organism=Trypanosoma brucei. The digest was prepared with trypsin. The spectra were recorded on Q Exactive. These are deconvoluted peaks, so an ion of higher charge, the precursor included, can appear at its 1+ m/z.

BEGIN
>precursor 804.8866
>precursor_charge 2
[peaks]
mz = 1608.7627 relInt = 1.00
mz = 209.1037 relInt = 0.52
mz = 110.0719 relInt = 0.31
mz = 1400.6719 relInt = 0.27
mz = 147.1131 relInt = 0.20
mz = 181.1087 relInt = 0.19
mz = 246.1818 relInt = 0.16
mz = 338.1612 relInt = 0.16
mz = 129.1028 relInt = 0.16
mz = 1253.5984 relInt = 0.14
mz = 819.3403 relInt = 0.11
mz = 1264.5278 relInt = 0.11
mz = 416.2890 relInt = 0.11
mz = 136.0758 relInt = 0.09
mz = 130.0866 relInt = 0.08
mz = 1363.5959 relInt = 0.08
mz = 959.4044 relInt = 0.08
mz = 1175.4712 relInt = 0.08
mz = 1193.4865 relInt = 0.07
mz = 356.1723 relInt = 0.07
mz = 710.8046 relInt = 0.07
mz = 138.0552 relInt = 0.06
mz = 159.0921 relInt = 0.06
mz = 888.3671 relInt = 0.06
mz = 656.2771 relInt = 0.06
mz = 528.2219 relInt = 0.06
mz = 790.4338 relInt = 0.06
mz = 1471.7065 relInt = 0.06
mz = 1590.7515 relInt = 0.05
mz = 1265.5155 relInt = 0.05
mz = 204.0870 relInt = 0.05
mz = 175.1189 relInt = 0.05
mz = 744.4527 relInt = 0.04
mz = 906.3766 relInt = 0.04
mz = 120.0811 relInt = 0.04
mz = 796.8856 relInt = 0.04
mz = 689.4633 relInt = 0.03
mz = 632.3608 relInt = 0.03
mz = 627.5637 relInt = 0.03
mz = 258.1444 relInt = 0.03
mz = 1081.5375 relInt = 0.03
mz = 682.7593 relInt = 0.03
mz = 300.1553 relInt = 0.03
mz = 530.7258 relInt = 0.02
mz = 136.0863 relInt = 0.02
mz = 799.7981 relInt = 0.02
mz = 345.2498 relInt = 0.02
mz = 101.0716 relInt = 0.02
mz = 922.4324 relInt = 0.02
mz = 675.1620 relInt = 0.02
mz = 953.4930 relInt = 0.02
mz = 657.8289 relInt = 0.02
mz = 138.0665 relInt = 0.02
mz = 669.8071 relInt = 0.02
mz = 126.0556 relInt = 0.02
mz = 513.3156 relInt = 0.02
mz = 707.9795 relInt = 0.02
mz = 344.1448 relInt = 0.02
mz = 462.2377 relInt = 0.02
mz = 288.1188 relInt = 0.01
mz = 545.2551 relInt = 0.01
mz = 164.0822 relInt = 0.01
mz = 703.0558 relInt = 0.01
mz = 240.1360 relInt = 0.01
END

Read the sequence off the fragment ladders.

The precursor is at m/z 804.8866, its charge is 2+, and its neutral mass is 1607.759 Da.

y ladder as read from the C-terminus, with water plus a proton (19.018) as the base:
y1 147.1131: +128.0953 = K
y2 246.1818: +99.0687 = V
y3 345.2498: +99.0680 = V
y4 416.2890: +71.0392 = A
y6 632.3608: +216.0718 = a gap (could be D + T, or E + S, in either order)
y8 790.4338: +158.0730 = a gap (could be A + S, or G + T, in either order)
y9 953.4930: +163.0592 = Y
y(n) 1253.5984: +300.1054 = a gap (could be H + Y, or N + W, in either order)
y(n) 1400.6719: +147.0735 = F
y(n) 1471.7065: +71.0346 = A
Delta (MH+ - last y): 137.06 = H

From a start of one proton (1.007), the b ions read from the N-terminal end:
b2 209.1037: +208.0964 = a gap (could be A + H, in either order)
b3 356.1723: +147.0686 = F
b5 528.2219: +172.0496 = a gap (could be D + G, in either order)
b6 656.2771: +128.0552 = Q
b7 819.3403: +163.0632 = Y
b8 906.3766: +87.0363 = S
b(n) 1193.4865: +287.1099 = a gap (could be T + W, in either order)
b(n) 1264.5278: +71.0413 = A
b(n) 1363.5959: +99.0681 = V
From: last b ion; to: whole peptide (MH+ - H2O); difference: 227.16 = a gap (could be K + V, in either order)

Given the precursor mass, the b ion at 906.3766 and the y ion at 632.3608 break bonds that are 71.04 apart: A

Putting the steps together: HAF{172.0496}QYSA{216.0718}AVVK. This is not a full sequence.

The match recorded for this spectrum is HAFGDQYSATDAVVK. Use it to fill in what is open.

Gap 172.0496 -> GD (172.048)
Gap 216.0718 -> TD (216.075)
Calculated mass 1607.758 Da; observed 1607.759 Da.

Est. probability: 0.99
What each peak is:
101.07 imm. Q
110.07 imm. H
120.08 imm. F
129.10 y(1)-H2O+
130.09 y(1)-NH3+
136.08 imm. Y
147.11 y(1)+
181.11 a(2)+
209.10 b(2)+
246.18 y(2)+
288.12 int ATD
338.16 b(3)-H2O+
345.25 y(3)+
356.17 b(3)+
416.29 y(4)+
528.22 b(5)+
530.73 b(10)-H2O++
632.36 y(6)+
656.28 b(6)+
790.43 y(8)+
819.34 b(7)+
888.37 b(8)-H2O+
906.38 b(8)+
953.49 y(9)+
959.40 b(9)-H2O+
1175.47 b(11)-H2O+
1193.49 b(11)+
1253.60 y(12)+
1264.53 b(12)+
1363.60 b(13)+
1400.67 y(13)+
1471.71 y(14)+
1608.76 p+